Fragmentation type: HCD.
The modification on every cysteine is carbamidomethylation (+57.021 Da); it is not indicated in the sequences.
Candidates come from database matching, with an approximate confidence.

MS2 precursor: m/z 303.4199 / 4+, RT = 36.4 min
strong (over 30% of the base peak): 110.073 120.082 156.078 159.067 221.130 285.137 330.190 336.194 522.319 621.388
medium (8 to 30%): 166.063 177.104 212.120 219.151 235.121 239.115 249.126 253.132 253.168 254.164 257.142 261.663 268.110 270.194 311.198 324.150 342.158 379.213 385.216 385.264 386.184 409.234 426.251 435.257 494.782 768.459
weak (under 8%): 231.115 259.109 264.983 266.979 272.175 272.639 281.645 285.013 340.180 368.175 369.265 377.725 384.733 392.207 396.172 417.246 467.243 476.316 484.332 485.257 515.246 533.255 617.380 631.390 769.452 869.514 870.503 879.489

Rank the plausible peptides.
GFHTFVLRPH (very strong)

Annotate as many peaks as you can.
120.082 -> F immonium | 110.073 -> H immonium | 522.319 -> y4 | 621.388 -> y5 | 336.194 -> y8(3+) | 285.137 -> int(FH) | 221.130 -> int(TF-CO) | 156.078 -> y1 | 253.132 -> y2 | 409.234 -> y3 | 177.104 -> a2 | 249.126 -> int(TF) | 768.459 -> y6 | 261.663 -> y4(2+) | 257.142 -> int(FH-CO) | 494.782 -> y8-H2O(2+) | 385.216 -> y9(3+) | 311.198 -> y5(2+) | 235.121 -> y2-H2O | 386.184 -> int(FHT) | 426.251 -> y7-H2O(2+) | 435.257 -> y7(2+) | 324.150 -> b3-H2O | 239.115 -> int(HT) | 254.164 -> int(RP) | 342.158 -> b3 | 270.194 -> int(LR) | 384.733 -> y6(2+) | 368.175 -> int(FHT-H2O) | 231.115 -> int(TF-H2O) | 369.265 -> int(VLR) | 869.514 -> y7 | 485.257 -> int(HTFV) | 392.207 -> y3-NH3 | 533.255 -> int(FHTF)